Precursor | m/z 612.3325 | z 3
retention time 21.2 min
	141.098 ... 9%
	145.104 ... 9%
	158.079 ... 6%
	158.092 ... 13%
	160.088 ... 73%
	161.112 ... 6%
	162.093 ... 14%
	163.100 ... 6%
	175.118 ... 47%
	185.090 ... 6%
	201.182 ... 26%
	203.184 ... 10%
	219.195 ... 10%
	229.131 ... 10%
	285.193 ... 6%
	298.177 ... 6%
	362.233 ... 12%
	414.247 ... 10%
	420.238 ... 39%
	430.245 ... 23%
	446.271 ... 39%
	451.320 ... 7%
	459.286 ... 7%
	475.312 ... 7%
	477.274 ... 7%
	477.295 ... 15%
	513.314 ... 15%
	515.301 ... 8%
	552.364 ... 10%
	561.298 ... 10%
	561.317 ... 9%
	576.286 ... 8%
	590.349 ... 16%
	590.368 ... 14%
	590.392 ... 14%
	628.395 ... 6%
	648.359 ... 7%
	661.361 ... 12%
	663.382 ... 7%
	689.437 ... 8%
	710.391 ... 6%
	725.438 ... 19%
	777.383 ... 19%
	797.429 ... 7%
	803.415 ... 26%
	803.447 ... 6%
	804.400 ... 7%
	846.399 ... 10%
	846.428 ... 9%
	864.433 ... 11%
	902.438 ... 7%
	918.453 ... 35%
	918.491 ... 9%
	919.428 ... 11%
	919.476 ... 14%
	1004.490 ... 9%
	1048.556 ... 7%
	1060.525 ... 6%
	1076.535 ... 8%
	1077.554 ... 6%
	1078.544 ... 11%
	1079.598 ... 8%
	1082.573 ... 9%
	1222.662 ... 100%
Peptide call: [iTRAQ8plex]-GLDSSTSGTPLTPAAR
Est. probability: 90%
Modified residues: an iTRAQ 8-plex tag on the N-terminus
Molecular formula: C70[13C]7H131N22[15N]O28
Matched intensity: 15%
Backbone bonds with an ion: 7 of 15
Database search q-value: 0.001
Neutral mass: 1833.976 Da
Peak labels: 175.118 y1, 725.438 y7, 590.349 b3, 158.092 y1-NH3, 362.233 b1, 229.131 y2-NH3, 414.247 y4, 515.301 y5, 475.312 b2

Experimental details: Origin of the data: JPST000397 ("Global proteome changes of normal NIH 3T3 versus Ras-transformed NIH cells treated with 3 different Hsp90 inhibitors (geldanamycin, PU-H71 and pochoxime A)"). The biological material was derived from Mus musculus. Sample conditions: material: cultured fibroblast cells; time: 24 h treatment; medium: DMEM with 10% fetal bovine serum; mixed in run: normal NIH-3T3 and Ras-transformed NIH-3T3 cells treated with vehicle (DMSO), geldanamycin, PU-H71 or pochoxime A. Protein cleavage by trypsin. Instrument = TripleTOF 5600.